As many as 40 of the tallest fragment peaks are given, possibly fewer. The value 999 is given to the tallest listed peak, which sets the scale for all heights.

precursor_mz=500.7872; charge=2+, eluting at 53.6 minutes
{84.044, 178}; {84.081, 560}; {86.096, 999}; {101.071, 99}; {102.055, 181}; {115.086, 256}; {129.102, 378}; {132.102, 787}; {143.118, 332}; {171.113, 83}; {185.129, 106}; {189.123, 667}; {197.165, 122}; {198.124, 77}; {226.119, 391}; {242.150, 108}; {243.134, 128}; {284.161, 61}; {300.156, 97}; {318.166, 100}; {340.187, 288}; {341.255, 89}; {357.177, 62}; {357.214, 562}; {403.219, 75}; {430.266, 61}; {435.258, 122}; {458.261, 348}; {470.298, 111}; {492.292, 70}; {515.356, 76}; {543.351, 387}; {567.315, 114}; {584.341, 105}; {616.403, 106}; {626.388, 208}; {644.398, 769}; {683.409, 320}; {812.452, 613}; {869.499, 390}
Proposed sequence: KVLENVEGL
Chance of being right: 99%
Modified residues: none
Theoretical neutral mass: 999.5601 Da
Precursor error: -0.2 ppm
Intensity explained: 48%
Cleavages seen: 6 of 8
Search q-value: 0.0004
Protein: Phosphatidylinositol 3,4,5-trisphosphate-dependent Rac exchanger 1 protein (PREX1, Q8TCU6)
Species: Homo sapiens
Measured neutral mass: 999.560 Da
Order taken from the database: K1-L3
Fragment matches: y1 (132.10); y2 (189.12); y3 (318.17); b3 (341.26); b4 (470.30); b5 (584.34); b6 (683.41); b7 (812.45); y2-H2O (171.11); y3-H2O (300.16); b5-NH3 (567.32); b5-NH3 2+ (284.16); internal LEN (357.18); immonium E-H2O (84.04); immonium K-NH3 (84.08); immonium L/I (86.10); immonium E (102.06)
Probably co-isolated: KISTITPQI, charge 2, m/z 500.81; its peaks: y3 (357.21); b4 (430.27); y4 (458.26); b5 (543.35); b6 (644.40)

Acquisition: This sample is of Homo sapiens origin. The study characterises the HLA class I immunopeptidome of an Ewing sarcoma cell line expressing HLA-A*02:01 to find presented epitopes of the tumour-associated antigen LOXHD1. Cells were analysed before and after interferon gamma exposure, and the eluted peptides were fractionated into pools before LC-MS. The sample: run type: fraction series; strain: SK-N-MC expressing HLA-A*02:01; material: cells; health: Ewing sarcoma; treatment: interferon gamma; dose: 100 IU/mL; time: 24 h; extract: HLA class I peptides (bb7.2 immunoprecipitation); fraction: 8. Digestion protocol: none (no protease). Run on Orbitrap Fusion, fragmented with HCD.